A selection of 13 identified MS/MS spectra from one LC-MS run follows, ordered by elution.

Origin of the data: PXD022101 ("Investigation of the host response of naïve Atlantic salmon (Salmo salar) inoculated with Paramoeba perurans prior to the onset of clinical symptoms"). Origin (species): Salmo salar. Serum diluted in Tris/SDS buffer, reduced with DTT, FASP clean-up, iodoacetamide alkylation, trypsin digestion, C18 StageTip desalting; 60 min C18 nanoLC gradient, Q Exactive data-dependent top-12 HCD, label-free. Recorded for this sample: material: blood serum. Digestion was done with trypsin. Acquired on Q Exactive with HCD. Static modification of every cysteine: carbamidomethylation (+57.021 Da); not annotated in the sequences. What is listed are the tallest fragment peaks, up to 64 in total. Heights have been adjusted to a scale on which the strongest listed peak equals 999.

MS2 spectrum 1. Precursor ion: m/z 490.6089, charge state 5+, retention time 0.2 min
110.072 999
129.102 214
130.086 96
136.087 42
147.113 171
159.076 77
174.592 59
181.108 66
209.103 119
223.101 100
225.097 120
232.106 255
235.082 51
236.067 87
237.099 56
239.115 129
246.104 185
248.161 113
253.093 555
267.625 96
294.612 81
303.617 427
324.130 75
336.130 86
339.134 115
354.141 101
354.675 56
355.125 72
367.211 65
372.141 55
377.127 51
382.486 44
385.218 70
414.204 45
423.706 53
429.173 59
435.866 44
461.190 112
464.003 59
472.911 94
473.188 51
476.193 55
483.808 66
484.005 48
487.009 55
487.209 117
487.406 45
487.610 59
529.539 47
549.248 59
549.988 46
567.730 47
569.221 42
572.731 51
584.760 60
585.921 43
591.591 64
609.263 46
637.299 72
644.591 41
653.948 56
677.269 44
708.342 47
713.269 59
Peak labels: [(147.11, "y1"), (248.16, "y2"), (385.22, "y3"), (637.30, "y5"), (708.34, "y6"), (354.68, "y6^2"), (549.25, "y9^2"), (584.76, "y10^2"), (435.87, "y11^3"), (591.59, "y16^3"), (253.09, "b2"), (354.14, "b3"), (246.10, "b4^2"), (303.62, "b5^2"), (677.27, "b6"), (339.13, "b6^2"), (129.10, "y1-H2O"), (130.09, "y1-NH3"), (367.21, "y3-H2O"), (235.08, "b2-H2O"), (336.13, "b3-H2O"), (473.19, "b4-H2O"), (237.10, "b4-H2O^2"), (294.61, "b5-H2O^2"), (225.10, "a2"), (487.01, "p-H2O^5"), (487.21, "p-NH3^5"), (159.08, "internal AS"), (181.11, "internal AH-CO"), (209.10, "internal AH"), (239.12, "internal HT"), (324.13, "internal HDA"), (461.19, "internal AHDH"), (110.07, "immonium H"), (487.41, "p-NH3^5 isotope"), (487.61, "p-NH3^5 2nd isotope")]
Proposed peptide: DHTHDASGAHDHAHDHAHDHTK - very strong
Chemical formula: C99H137N39O36
Protein match: Fetuin B (fetub, A0A1S3KK24)
Location: 287-308
Protein's organism: Salmo salar

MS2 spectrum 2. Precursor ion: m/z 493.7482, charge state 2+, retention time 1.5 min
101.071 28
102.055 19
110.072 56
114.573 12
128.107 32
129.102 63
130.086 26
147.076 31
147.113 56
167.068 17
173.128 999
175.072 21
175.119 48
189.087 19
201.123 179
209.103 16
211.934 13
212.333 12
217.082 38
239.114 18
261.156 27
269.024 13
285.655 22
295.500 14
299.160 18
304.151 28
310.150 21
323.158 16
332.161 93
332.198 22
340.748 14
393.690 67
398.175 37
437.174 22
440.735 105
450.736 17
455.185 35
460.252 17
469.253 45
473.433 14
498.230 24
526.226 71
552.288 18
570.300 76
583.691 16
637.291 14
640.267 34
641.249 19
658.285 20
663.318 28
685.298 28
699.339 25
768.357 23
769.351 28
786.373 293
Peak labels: [(147.11, "y1"), (261.16, "y2"), (469.25, "y4"), (570.30, "y5"), (285.66, "y5^2"), (699.34, "y6"), (786.37, "y7"), (393.69, "y7^2"), (201.12, "b2"), (129.10, "y1-H2O"), (130.09, "y1-NH3"), (552.29, "y5-H2O"), (768.36, "y7-H2O"), (769.35, "y7-NH3"), (637.29, "b6-H2O"), (173.13, "a2"), (189.09, "internal SE-CO"), (209.10, "internal HA"), (217.08, "internal SE"), (239.11, "internal TH"), (310.15, "internal THA"), (455.19, "internal SETH"), (102.06, "immonium E"), (110.07, "immonium H")]
Proposed peptide: SLSETHANK - very strong
Chemical formula: C40H67N13O16

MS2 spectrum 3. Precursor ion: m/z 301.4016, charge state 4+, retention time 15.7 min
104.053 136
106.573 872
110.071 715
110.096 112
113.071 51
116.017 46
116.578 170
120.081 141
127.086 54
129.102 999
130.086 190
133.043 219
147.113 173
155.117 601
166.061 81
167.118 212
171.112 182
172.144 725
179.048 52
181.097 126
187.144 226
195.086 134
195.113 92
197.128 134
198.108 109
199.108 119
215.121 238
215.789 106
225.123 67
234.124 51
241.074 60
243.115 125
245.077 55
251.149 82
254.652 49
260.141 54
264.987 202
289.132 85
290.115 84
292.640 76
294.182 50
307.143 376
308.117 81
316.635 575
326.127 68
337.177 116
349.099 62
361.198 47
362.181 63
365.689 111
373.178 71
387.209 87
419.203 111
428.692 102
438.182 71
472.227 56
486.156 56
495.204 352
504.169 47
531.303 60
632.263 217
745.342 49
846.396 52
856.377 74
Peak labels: [(147.11, "y1"), (307.14, "y2"), (438.18, "y3"), (495.20, "y4"), (632.26, "y5"), (316.64, "y5^2"), (745.34, "y6"), (373.18, "y6^2"), (846.40, "y7"), (472.23, "y8^2"), (260.14, "b2"), (129.10, "y1-H2O"), (130.09, "y1-NH3"), (289.13, "y2-H2O"), (290.12, "y2-NH3"), (243.12, "b2-NH3"), (326.13, "internal HGM"), (349.10, "internal GMC"), (486.16, "internal HGMC"), (104.05, "immonium M"), (110.07, "immonium H"), (133.04, "immonium C(cam)")]
Proposed peptide: KMPTIHGMCK - very strong
Chemical formula: C50H87N15O13S3

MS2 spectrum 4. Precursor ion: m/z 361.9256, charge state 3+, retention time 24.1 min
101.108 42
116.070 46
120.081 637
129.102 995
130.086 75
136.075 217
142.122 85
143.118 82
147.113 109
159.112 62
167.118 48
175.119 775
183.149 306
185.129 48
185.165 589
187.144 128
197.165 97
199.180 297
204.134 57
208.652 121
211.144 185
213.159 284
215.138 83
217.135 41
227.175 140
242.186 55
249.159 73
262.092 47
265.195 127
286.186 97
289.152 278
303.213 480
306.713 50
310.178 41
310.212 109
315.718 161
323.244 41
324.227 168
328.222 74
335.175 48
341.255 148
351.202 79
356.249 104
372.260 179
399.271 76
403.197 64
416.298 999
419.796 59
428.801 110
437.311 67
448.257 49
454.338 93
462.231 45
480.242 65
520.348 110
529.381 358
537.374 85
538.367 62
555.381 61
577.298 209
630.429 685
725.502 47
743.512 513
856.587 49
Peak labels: [(175.12, "y1"), (303.21, "y2"), (416.30, "y3"), (208.65, "y3^2"), (529.38, "y4"), (265.20, "y4^2"), (630.43, "y5"), (315.72, "y5^2"), (743.51, "y6"), (372.26, "y6^2"), (428.80, "y7^2"), (341.26, "b3"), (454.34, "b4"), (555.38, "b5"), (286.19, "y2-NH3"), (399.27, "y3-NH3"), (306.71, "y5-H2O^2"), (725.50, "y6-H2O"), (419.80, "y7-H2O^2"), (211.14, "b2-NH3"), (323.24, "b3-H2O"), (324.23, "b3-NH3"), (437.31, "b4-NH3"), (537.37, "b5-H2O"), (101.11, "a1"), (356.25, "p-NH3^3"), (185.17, "internal VI-CO"), (187.14, "internal LT-CO"), (199.18, "internal IL-CO"), (213.16, "internal VI"), (215.14, "internal LT"), (227.18, "internal IL"), (242.19, "internal LK"), (310.21, "internal ILT-H2O"), (328.22, "internal ILT")]
Proposed peptide: KVILTILKR - very strong
Chemical formula: C51H98N14O11
Protein match: Sex hormone-binding globulin (shbg, A0A1S3N6W1)
Location: 287-295
Protein's organism: Salmo salar

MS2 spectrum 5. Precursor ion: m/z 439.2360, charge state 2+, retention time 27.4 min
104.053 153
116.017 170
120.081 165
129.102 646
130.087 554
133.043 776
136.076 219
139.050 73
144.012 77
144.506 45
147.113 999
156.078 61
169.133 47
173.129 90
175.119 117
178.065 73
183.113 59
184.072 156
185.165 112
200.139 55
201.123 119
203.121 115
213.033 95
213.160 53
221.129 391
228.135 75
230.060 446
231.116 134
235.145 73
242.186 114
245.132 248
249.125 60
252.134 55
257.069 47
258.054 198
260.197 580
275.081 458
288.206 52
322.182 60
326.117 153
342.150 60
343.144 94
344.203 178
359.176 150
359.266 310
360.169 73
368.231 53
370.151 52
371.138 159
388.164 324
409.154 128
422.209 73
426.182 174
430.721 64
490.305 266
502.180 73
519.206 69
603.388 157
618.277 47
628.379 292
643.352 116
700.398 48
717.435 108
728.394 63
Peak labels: [(147.11, "y1"), (260.20, "y2"), (359.27, "y3"), (490.31, "y4"), (603.39, "y5"), (717.44, "y6"), (275.08, "b2"), (388.16, "b3"), (519.21, "b4"), (618.28, "b5"), (129.10, "y1-H2O"), (130.09, "y1-NH3"), (242.19, "y2-H2O"), (257.07, "b2-H2O"), (258.05, "b2-NH3"), (370.15, "b3-H2O"), (371.14, "b3-NH3"), (502.18, "b4-NH3"), (133.04, "a1"), (360.17, "a3"), (430.72, "p-NH3^2"), (185.17, "internal VL-CO"), (200.14, "internal NL-CO"), (203.12, "internal MV-CO"), (213.16, "internal VL"), (228.14, "internal NL"), (231.12, "internal MV"), (245.13, "internal LM"), (344.20, "internal LMV"), (359.18, "internal NLM"), (104.05, "immonium M")]
Proposed peptide: CNLMVLK - very strong
Chemical formula: C37H68N10O10S2

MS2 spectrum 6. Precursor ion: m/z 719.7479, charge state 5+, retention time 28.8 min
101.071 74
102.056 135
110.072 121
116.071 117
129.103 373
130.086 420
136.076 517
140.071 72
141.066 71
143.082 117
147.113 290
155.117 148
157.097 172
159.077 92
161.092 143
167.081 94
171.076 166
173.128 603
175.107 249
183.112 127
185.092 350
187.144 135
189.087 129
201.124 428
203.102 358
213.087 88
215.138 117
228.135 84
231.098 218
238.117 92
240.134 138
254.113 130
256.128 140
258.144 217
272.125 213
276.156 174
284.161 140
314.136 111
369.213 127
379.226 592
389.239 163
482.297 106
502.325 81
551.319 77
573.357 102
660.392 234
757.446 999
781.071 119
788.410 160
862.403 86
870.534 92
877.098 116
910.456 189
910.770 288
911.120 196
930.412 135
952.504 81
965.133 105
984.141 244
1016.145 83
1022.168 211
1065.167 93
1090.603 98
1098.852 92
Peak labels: [(147.11, "y1"), (276.16, "y2"), (389.24, "y3"), (502.33, "y4"), (573.36, "y5"), (660.39, "y6"), (757.45, "y7"), (379.23, "y7^2"), (870.53, "y8"), (1090.60, "y10"), (788.41, "y14^2"), (910.46, "y23^3"), (201.12, "b2"), (129.10, "y1-H2O"), (130.09, "y1-NH3"), (258.14, "y2-H2O"), (183.11, "b2-H2O"), (284.16, "b3-H2O"), (173.13, "a2"), (141.07, "internal SA-H2O"), (157.10, "internal PS-CO"), (159.08, "internal SA"), (161.09, "internal ST-CO"), (167.08, "internal PS-H2O"), (171.08, "internal ST-H2O"), (175.11, "internal TT-CO"), (185.09, "internal PS"), (189.09, "internal ST"), (203.10, "internal TT"), (213.09, "internal TE-H2O"), (231.10, "internal TE"), (238.12, "internal PSA-H2O"), (256.13, "internal PSA"), (369.21, "internal IPSA"), (482.30, "internal PSALL"), (101.07, "immonium Q"), (102.06, "immonium E"), (110.07, "immonium H"), (136.08, "immonium Y")]
Proposed peptide: ISTTENGYTCQHWNAQKPHNHGYIPSALLEK - strong
Chemical formula: C158H236N46O49S
Protein match: Plasminogen (LOC106571394, A0A1S3MAB2)
Location: 197-227
Protein's organism: Salmo salar

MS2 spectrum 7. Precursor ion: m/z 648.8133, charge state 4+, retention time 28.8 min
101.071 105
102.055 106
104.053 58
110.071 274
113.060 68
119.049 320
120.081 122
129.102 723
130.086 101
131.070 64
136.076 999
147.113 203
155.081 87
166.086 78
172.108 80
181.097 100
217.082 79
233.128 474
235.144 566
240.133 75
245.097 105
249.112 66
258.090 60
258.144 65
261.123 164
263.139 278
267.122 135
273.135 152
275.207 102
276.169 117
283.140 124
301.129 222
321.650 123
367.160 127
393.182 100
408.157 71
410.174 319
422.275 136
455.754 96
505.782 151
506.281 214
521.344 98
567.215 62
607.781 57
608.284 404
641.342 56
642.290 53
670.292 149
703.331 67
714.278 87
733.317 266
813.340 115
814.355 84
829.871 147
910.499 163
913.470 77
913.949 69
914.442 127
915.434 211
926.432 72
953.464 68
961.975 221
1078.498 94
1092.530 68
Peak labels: [(147.11, "y1"), (275.21, "y2"), (422.28, "y3"), (521.34, "y4"), (910.50, "y7"), (455.75, "y7^2"), (641.34, "y10^2"), (961.98, "y16^2"), (263.14, "b2"), (410.17, "b3"), (670.29, "b5"), (129.10, "y1-H2O"), (130.09, "y1-NH3"), (953.46, "y16-NH3^2"), (235.14, "a2"), (642.29, "a5"), (283.14, "internal PGQ"), (408.16, "internal M[Oxidation]PY"), (101.07, "immonium Q"), (102.06, "immonium E"), (104.05, "immonium M"), (120.08, "immonium F"), (136.08, "immonium Y")]
Proposed peptide: YVM[Oxidation]PYPGQTEEKNEPYEVFKK - very strong
Chemical formula: C119H174N26O37S
Protein match: Alpha-2-macroglobulin (LOC106580921, A0A1S3NRT6)
Location: 664-684
Protein's organism: Salmo salar

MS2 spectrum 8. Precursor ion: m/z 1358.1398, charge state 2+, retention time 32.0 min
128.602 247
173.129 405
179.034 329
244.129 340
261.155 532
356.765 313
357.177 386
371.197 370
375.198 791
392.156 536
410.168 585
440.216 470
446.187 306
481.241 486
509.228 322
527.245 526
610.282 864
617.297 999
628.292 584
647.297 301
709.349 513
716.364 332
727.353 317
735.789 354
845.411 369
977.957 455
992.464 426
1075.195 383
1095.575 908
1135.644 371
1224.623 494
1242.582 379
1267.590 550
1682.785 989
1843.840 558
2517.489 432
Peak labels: [(261.16, "y2"), (375.20, "y3"), (617.30, "y5"), (716.36, "y6"), (845.41, "y7"), (992.46, "y8"), (446.19, "b5"), (244.13, "y2-NH3"), (1224.62, "y10-H2O"), (527.25, "b6-H2O"), (628.29, "b7-H2O"), (727.35, "b8-H2O")]
Proposed peptide: EGASTVTVQCPSGAQHLFEVNQNNK - strong
Chemical formula: C113H179N35O41S
Protein match: Alpha-2-macroglobulin (LOC106580921, A0A1S3NRT6)
Location: 1266-1290
Protein's organism: Salmo salar

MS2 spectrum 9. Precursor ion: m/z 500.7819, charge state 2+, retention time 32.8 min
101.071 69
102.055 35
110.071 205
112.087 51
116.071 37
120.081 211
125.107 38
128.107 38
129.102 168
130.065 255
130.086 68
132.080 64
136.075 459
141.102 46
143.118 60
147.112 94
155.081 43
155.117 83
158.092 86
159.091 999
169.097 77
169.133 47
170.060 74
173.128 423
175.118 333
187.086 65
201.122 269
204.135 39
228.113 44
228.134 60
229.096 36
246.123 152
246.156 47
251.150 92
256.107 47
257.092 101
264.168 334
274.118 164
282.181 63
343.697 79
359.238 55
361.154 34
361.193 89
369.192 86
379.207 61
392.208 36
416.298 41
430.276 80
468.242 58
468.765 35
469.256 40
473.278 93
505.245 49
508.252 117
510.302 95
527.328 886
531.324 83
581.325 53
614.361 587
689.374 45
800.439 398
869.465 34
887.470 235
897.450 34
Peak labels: [(175.12, "y1"), (246.16, "y2"), (359.24, "y3"), (430.28, "y4"), (527.33, "y5"), (264.17, "y5^2"), (614.36, "y6"), (800.44, "y7"), (887.47, "y8"), (201.12, "b2"), (158.09, "y1-NH3"), (510.30, "y5-NH3"), (392.21, "y7-NH3^2"), (869.47, "y8-H2O"), (369.19, "b3-H2O"), (173.13, "a2"), (141.10, "internal PA-CO"), (169.10, "internal PA"), (246.12, "internal SW-CO"), (256.11, "internal SW-H2O"), (274.12, "internal SW"), (282.18, "internal PAL"), (112.09, "immonium R-NH3"), (159.09, "immonium W")]
Proposed peptide: LSWSPALAR - very strong
Chemical formula: C46H73N13O12

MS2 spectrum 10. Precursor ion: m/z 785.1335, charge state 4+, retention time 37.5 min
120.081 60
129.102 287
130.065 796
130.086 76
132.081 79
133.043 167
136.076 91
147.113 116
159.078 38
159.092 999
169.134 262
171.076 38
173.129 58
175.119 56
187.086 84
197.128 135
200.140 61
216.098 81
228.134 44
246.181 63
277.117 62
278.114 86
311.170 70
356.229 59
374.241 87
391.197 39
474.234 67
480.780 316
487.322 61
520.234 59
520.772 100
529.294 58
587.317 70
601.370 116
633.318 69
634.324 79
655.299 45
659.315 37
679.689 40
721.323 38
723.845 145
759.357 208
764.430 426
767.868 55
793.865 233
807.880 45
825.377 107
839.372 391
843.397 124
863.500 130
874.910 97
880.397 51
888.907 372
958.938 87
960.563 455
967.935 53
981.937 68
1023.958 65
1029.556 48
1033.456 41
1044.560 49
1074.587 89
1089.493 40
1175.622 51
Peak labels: [(147.11, "y1"), (246.18, "y2"), (374.24, "y3"), (487.32, "y4"), (601.37, "y5"), (764.43, "y6"), (863.50, "y7"), (960.56, "y8"), (480.78, "y8^2"), (1074.59, "y9"), (1175.62, "y10"), (200.14, "b2"), (529.29, "b5"), (659.32, "b12^2"), (723.85, "b13^2"), (759.36, "b14^2"), (839.37, "b15^2"), (888.91, "b16^2"), (981.94, "b17^2"), (1089.49, "b19^2"), (129.10, "y1-H2O"), (130.09, "y1-NH3"), (356.23, "y3-H2O"), (311.17, "b3-H2O"), (880.40, "b16-NH3^2"), (1023.96, "b18-NH3^2"), (159.08, "internal AS"), (169.13, "internal PV-CO"), (197.13, "internal PV"), (216.10, "internal TN"), (228.13, "internal NI"), (278.11, "internal YN"), (391.20, "internal YNI"), (474.23, "internal NPVY"), (587.32, "internal PVYNI"), (133.04, "immonium C(cam)"), (136.08, "immonium Y"), (159.09, "immonium W")]
Proposed peptide: KAESLTASDREEEACVWTNPVYNIQVK - very strong
Chemical formula: C135H213N37O47S
Protein match: Complement C3 (LOC106569365, A0A1S3LZ12)
Location: 1512-1538
Protein's organism: Salmo salar

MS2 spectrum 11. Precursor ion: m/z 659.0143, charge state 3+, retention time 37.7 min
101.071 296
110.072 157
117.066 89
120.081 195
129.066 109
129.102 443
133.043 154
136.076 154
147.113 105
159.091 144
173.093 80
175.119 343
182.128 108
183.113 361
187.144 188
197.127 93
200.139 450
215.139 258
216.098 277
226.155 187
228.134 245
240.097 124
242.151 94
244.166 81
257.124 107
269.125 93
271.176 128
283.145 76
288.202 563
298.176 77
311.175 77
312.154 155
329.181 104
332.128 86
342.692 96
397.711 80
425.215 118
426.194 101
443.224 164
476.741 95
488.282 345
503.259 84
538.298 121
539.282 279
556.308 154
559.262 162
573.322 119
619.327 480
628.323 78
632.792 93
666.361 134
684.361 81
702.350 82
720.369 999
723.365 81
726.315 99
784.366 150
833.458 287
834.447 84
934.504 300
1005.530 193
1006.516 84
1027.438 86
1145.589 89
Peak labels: [(175.12, "y1"), (288.20, "y2"), (488.28, "y4"), (619.33, "y5"), (720.37, "y6"), (833.46, "y7"), (934.50, "y8"), (1005.53, "y9"), (228.13, "b2"), (329.18, "b3"), (443.22, "b4"), (556.31, "b5"), (684.36, "b6"), (271.18, "y2-NH3"), (1145.59, "y11-H2O"), (312.15, "b3-NH3"), (425.22, "b4-H2O"), (426.19, "b4-NH3"), (538.30, "b5-H2O"), (539.28, "b5-NH3"), (666.36, "b6-H2O"), (101.07, "a1"), (200.14, "a2"), (173.09, "internal TA"), (187.14, "internal TL-CO"), (197.13, "internal TL-H2O"), (215.14, "internal TL"), (216.10, "internal TN"), (242.15, "internal LQ"), (257.12, "internal QQ"), (332.13, "internal MAE")]
Proposed peptide: QVTNLQQGTATLTMAEIR - very strong
Chemical formula: C82H143N25O29S
Protein match: Venom factor isoform X1 (LOC106592053, A0ABM3DZ83)
Location: 332-349
Protein's organism: Salmo salar

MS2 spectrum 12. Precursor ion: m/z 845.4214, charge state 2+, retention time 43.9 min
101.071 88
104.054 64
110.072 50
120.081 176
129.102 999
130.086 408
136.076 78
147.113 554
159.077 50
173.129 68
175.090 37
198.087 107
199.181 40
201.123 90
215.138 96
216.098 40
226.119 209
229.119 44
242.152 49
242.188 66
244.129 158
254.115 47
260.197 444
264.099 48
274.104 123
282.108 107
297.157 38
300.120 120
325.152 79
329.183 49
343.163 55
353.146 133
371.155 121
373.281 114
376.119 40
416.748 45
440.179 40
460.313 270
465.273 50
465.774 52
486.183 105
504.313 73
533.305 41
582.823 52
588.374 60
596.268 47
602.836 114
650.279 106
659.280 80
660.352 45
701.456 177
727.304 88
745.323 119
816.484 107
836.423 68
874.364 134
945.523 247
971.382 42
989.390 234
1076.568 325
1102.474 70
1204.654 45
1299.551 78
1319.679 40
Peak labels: [(147.11, "y1"), (260.20, "y2"), (373.28, "y3"), (460.31, "y4"), (588.37, "y5"), (701.46, "y6"), (816.48, "y7"), (945.52, "y8"), (1076.57, "y9"), (1204.65, "y10"), (602.84, "y10^2"), (1319.68, "y11"), (660.35, "y11^2"), (300.12, "b3"), (371.16, "b4"), (486.18, "b5"), (745.32, "b7"), (874.36, "b8"), (989.39, "b9"), (1102.47, "b10"), (659.28, "b12^2"), (129.10, "y1-H2O"), (130.09, "y1-NH3"), (242.19, "y2-H2O"), (282.11, "b3-H2O"), (353.15, "b4-H2O"), (596.27, "b6-H2O"), (727.30, "b7-H2O"), (971.38, "b9-H2O"), (1299.55, "b12-H2O"), (650.28, "b12-H2O^2"), (343.16, "a4"), (836.42, "p-H2O^2"), (159.08, "internal SA"), (173.13, "internal SL-CO"), (198.09, "internal QS-H2O"), (201.12, "internal SL"), (216.10, "internal QS"), (229.12, "internal DL"), (242.15, "internal LQ"), (244.13, "internal DK"), (274.10, "internal SAD"), (329.18, "internal LQS"), (376.12, "internal MED"), (101.07, "immonium Q"), (104.05, "immonium M")]
Proposed peptide: [Gln->pyro-Glu]-QTSADKMEDLQSLLK - very strong
Chemical formula: C71H120N18O27S
Protein match: Leucine-rich repeat-containing protein DDB_G0290503 isoform X1 (LOC106569441, A0ABM3CUI0)
Protein's organism: Salmo salar

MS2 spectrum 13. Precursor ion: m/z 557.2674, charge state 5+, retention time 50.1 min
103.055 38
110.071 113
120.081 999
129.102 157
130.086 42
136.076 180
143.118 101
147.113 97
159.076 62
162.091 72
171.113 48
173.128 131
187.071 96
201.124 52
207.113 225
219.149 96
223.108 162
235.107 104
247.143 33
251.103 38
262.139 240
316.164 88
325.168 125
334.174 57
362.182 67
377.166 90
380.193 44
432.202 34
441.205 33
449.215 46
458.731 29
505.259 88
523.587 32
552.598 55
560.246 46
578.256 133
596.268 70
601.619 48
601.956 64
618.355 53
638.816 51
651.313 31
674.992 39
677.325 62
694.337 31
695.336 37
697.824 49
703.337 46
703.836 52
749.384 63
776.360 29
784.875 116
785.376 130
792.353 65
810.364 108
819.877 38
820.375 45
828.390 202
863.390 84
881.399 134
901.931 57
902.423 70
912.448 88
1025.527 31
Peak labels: [(147.11, "y1"), (262.14, "y2"), (377.17, "y3"), (505.26, "y4"), (749.38, "y6"), (912.45, "y7"), (1025.53, "y8"), (638.82, "y10^2"), (703.34, "y11^2"), (784.88, "y12^2"), (523.59, "y12^3"), (828.39, "y13^2"), (552.60, "y13^3"), (901.93, "y14^2"), (601.62, "y14^3"), (380.19, "b3"), (596.27, "b5"), (695.34, "b6"), (810.36, "b7"), (881.40, "b8"), (441.21, "b8^2"), (129.10, "y1-H2O"), (130.09, "y1-NH3"), (694.34, "y11-H2O^2"), (776.36, "y12-NH3^2"), (819.88, "y13-NH3^2"), (362.18, "b3-H2O"), (449.22, "b4-H2O"), (578.26, "b5-H2O"), (677.33, "b6-H2O"), (792.35, "b7-H2O"), (863.39, "b8-H2O"), (432.20, "b8-H2O^2"), (143.12, "internal AV-CO"), (159.08, "internal DA-CO"), (171.11, "internal AV"), (187.07, "internal DA"), (207.11, "internal FS-CO"), (219.15, "internal VF-CO"), (223.11, "internal SY-CO"), (235.11, "internal FS"), (247.14, "internal VF"), (251.10, "internal SY"), (316.16, "internal VFS-H2O"), (334.17, "internal VFS"), (110.07, "immonium H"), (120.08, "immonium F"), (136.08, "immonium Y"), (601.96, "y14^3 isotope"), (703.84, "y11^2 isotope"), (785.38, "y12^2 isotope"), (820.38, "y13-NH3^2 isotope")]
Proposed peptide: ELHSEVDAVFSYENHLYMIKDDK - very strong
Chemical formula: C124H184N30O41S
Protein match: Hemopexin (hpxa, A0A1S3PQV6)
Location: 304-326
Protein's organism: Salmo salar